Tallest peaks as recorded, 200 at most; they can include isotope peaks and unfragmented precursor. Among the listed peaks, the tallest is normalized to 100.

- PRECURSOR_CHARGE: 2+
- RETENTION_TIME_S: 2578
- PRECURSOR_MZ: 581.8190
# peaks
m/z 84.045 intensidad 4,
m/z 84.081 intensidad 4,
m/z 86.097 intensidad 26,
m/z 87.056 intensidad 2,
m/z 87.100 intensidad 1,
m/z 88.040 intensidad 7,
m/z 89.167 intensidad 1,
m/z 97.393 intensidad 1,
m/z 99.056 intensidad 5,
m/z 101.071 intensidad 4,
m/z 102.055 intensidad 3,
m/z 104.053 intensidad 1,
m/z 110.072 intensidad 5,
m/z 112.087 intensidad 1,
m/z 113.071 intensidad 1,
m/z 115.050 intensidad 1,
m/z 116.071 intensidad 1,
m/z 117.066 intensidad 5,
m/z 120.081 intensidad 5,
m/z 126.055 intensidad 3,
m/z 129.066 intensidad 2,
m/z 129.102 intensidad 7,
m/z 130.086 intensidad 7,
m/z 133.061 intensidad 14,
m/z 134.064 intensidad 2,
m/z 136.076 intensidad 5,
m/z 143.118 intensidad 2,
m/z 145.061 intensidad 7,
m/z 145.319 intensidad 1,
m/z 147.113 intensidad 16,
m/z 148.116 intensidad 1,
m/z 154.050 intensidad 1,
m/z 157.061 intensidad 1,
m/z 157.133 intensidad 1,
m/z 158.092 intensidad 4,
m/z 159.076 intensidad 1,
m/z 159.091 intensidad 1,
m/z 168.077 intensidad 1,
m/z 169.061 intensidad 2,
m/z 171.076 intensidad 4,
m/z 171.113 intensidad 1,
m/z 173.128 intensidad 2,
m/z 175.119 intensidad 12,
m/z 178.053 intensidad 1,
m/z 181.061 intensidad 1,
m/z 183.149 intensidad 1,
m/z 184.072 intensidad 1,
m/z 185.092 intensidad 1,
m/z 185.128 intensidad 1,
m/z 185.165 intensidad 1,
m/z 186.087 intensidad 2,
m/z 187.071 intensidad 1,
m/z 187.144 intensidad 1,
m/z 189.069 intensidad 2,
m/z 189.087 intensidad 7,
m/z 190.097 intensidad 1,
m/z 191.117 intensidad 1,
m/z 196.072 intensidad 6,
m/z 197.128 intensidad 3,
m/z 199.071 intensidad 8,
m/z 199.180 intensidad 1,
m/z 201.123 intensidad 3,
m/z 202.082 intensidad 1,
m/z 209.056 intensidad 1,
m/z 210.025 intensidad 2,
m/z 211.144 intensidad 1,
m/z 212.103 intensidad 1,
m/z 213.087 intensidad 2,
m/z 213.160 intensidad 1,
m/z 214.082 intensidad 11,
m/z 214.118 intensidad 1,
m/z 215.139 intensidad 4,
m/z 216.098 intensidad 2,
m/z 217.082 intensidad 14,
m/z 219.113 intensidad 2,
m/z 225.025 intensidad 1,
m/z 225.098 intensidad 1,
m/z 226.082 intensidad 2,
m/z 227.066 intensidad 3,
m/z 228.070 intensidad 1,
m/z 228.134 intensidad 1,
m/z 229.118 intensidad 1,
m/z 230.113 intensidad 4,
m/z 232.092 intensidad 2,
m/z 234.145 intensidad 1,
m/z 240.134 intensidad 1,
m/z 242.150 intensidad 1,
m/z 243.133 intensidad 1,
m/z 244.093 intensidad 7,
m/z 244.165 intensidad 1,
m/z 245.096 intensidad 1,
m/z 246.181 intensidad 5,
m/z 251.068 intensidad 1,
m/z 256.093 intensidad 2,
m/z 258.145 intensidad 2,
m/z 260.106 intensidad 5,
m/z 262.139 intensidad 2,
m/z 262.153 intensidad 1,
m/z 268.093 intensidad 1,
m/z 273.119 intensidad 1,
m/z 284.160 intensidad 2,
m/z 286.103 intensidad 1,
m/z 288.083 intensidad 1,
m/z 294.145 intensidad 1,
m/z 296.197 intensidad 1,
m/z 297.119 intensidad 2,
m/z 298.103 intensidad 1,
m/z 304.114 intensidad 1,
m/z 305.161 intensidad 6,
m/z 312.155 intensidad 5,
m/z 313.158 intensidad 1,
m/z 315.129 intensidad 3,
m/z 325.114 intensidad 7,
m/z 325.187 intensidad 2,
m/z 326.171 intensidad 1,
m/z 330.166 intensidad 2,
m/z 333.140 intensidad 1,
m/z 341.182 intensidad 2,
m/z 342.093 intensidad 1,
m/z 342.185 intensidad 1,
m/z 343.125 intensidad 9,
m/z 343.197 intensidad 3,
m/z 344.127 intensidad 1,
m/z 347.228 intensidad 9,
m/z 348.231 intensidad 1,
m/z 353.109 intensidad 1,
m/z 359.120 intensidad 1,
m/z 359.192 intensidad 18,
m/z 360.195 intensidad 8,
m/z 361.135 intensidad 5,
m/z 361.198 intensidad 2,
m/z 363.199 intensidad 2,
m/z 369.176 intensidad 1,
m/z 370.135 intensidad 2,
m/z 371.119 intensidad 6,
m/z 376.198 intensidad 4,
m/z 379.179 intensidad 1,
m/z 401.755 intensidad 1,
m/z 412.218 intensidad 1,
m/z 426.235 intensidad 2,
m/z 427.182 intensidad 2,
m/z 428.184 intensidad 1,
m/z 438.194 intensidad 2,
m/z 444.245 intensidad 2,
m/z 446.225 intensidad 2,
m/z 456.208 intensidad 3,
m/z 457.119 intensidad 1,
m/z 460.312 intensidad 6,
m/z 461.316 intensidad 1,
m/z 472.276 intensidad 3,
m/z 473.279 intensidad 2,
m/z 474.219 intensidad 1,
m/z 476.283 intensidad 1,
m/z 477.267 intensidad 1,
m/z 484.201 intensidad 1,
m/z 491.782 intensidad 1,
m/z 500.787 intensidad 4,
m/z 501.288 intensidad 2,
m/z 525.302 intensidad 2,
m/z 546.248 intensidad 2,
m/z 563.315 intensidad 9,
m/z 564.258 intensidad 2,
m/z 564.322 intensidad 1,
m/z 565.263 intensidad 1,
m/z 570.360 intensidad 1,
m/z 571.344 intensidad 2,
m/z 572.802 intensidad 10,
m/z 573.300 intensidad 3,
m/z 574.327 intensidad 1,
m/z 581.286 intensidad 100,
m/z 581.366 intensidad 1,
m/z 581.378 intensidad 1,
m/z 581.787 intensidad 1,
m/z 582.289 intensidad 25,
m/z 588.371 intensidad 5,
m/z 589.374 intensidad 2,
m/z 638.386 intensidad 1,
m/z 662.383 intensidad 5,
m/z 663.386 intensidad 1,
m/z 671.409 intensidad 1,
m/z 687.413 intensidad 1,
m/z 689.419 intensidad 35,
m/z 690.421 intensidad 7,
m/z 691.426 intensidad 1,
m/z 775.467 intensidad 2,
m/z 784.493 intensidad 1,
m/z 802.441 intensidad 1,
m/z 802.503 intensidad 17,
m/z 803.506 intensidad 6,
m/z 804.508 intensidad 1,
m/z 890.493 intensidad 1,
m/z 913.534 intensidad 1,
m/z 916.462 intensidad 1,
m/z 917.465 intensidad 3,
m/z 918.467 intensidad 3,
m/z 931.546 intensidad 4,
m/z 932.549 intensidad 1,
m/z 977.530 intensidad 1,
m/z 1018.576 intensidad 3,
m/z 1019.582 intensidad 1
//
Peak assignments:
- y1 +K, 147.113
- y2 +V, 246.181
- y3 +T, 347.228
- y4 +L, 460.312
- y5 +Q, 588.371
- y6 +T, 689.419
- y7 +I, 802.503
- y7(2+), 401.755
- y8 +E, 931.546
- y9 +S, 1018.576
- b2 +GS, 145.061
- b3 +S, 232.092
- b4 +E, 361.135
- b5 +I, 474.219
- b9, 917.465
- y1-H2O, 129.102
- y1-NH3, 130.086
- y5-H2O, 570.360
- y5-NH3, 571.344
- y6-H2O, 671.409
- y7-H2O, 784.493
- y8-H2O, 913.534
- y9-H2O(2+), 500.787
- b3-H2O, 214.082
- b4-H2O, 343.125
- b5-H2O, 456.208
- a2, 117.066
- a4, 333.140
- a5, 446.225
- int. SSE-H2O, 286.103
- int. SSE, 304.114
- int. SEI-H2O, 312.155
- int. ITQ-H2O, 325.187
- int. SEI, 330.166
- int. ITQ, 343.197
- int. TQLT, 444.245
- immonium E-H2O, 84.045
- immonium K-NH3, 84.081
- immonium L/I, 86.097
- immonium Q, 101.071
- immonium E, 102.055
- immonium L/I 13C, 87.100
- y1 13C, 148.116
- int. SEI-H2O 13C, 313.158
- b4-H2O 13C, 344.127
- y3 13C, 348.231
- y4 13C, 461.316
- y9-H2O(2+) 13C, 501.288
- y5 13C, 589.374
- y6 13C, 690.421
- y6 13C2, 691.426
- y7 13C, 803.506
- y7 13C2, 804.508
- b9 13C, 918.467
- y8 13C, 932.549
- y9 13C, 1019.582
Rank 1: GSSEITQLTVK, probability 99%
Bond coverage: 9 of 10; Neutral mass: 1161.623 Da

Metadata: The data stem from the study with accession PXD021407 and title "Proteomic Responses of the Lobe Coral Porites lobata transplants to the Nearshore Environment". The sample was obtained from Porites lobata. The peptides come from proteins digested with trypsin. Acquired on Q Exactive with HCD.